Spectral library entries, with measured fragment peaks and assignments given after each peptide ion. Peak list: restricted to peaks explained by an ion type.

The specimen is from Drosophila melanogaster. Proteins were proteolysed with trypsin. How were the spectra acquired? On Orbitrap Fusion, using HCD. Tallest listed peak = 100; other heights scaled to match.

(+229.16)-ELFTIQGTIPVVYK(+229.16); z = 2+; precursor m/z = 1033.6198
120.08	2	F immonium
169.13	11	internal PV-CO
197.13	14	internal PV
230.17	99	intact tag
242.15	6	internal IQ
249.12	2	internal FT
269.12	6	internal QGT-H2O
287.13	2	internal QGT
296.20	11	internal PVV
331.22	29	a1
359.21	85	b1
376.27	53	y1
444.30	22	a2
459.26	2	internal PVVY
472.30	70	b2
539.34	70	y2
591.37	13	a3
619.36	60	b3
638.41	48	y3
692.42	9	a4
702.40	27	b4-H2O
720.41	80	b4
737.47	2	y4
805.50	8	a5
815.49	13	b5-H2O
833.49	35	b5
834.53	100	y5
933.56	2	a6
947.61	9	y6
961.55	25	b6
1018.58	16	b7
1091.63	7	a8
1101.61	20	b8-H2O
1105.68	13	y8
1119.62	27	b8
1214.69	11	b9-H2O
1232.71	11	b9
1346.83	2	y10
Confidence: 99%

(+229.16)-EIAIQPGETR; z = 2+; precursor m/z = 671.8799
155.08	7	internal PG
158.09	10	y1-NH3
175.12	41	y1
187.07	4	internal GE
230.17	100	intact tag
259.14	13	y2-NH3
276.17	78	y2
284.12	17	internal PGE
331.22	37	a1
359.21	73	b1
385.17	9	internal PGET
444.30	16	a2
472.30	48	b2
515.34	7	a3
542.26	38	y5-NH3
543.33	95	b3
559.28	38	y5
628.42	10	a4
656.42	74	b4
662.87	9	p-H2O^2
669.33	4	y6-H2O
687.34	14	y6
756.48	12	a5
784.48	74	b5
800.43	19	y7
871.46	39	y8
938.55	4	b7
984.55	48	y9
1067.59	12	b8
Confidence: 99%

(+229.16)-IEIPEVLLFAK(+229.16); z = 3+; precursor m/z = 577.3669
120.08	12	F immonium
199.11	2	internal PE-CO
199.18	4	internal LL-CO
227.10	9	internal PE
227.18	2	internal LL
230.17	15	intact tag
233.16	5	internal LF-CO
261.16	2	internal LF
315.26	3	a1
326.17	3	internal PEV
343.25	7	b1
359.25	1	y1-NH3
376.27	39	y1
444.30	2	a2
447.31	67	y2
472.30	31	b2
557.39	7	a3
585.38	62	b3
594.38	80	y3
682.43	2	b4
707.46	25	y4
783.48	8	a5
811.48	100	b5
820.55	6	y5
882.55	9	a6
910.54	61	b6
995.63	1	a7
1023.63	19	b7
1136.71	1	b8
Confidence: 99%

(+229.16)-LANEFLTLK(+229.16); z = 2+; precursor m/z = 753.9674
120.08	13	F immonium
230.17	100	intact tag
277.12	4	internal EF
315.26	23	a1
343.25	35	b1
376.27	52	y1
386.30	5	a2
414.29	23	b2
489.36	21	y2
500.34	4	a3
528.33	14	b3
590.41	28	y3
629.38	13	a4
657.38	35	b4
703.49	18	y4
744.96	5	p-H2O^2
745.46	11	p-NH3^2
776.45	10	a5
804.44	29	b5
850.56	15	y5
889.53	6	a6
917.53	23	b6
979.60	7	y6
1000.57	6	b7-H2O
1018.58	16	b7
1093.64	10	y7
1113.65	4	b8-H2O
1131.66	6	b8
1164.68	17	y8
Confidence: 99%

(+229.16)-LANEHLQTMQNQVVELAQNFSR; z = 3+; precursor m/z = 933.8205
120.08	9	F immonium
175.12	15	y1
230.17	27	intact tag
243.11	10	internal QN
262.15	5	y2
315.26	5	a1
343.25	12	b1
397.72	82	b5^2
414.29	9	b2
454.26	26	b6^2
506.24	6	y4-NH3
518.29	35	b7^2
523.26	9	y4
528.33	18	b3
559.81	45	b8-H2O^2
568.82	19	b8^2
629.38	19	a4
651.32	10	y5
657.38	100	b4
698.37	8	b10^2
722.36	18	y6
755.39	9	b11^2
755.89	9	b11^2 isotope
766.44	18	a5
794.44	60	b5
810.90	5	b12-NH3^2
819.42	7	b12^2
819.92	8	b12^2 isotope
835.44	25	y7
879.52	7	a6
907.52	23	b6
964.48	31	y8
1035.58	13	b7
1063.55	49	y9
1136.63	4	b8
1162.62	24	y10
1273.66	7	y11-NH3
1290.68	11	y11
1404.72	13	y12
1405.72	16	y12 isotope
1515.75	7	y13-NH3
1516.76	7	y13-NH3 isotope
1532.78	7	y13
1533.78	9	y13 isotope
Confidence: 99%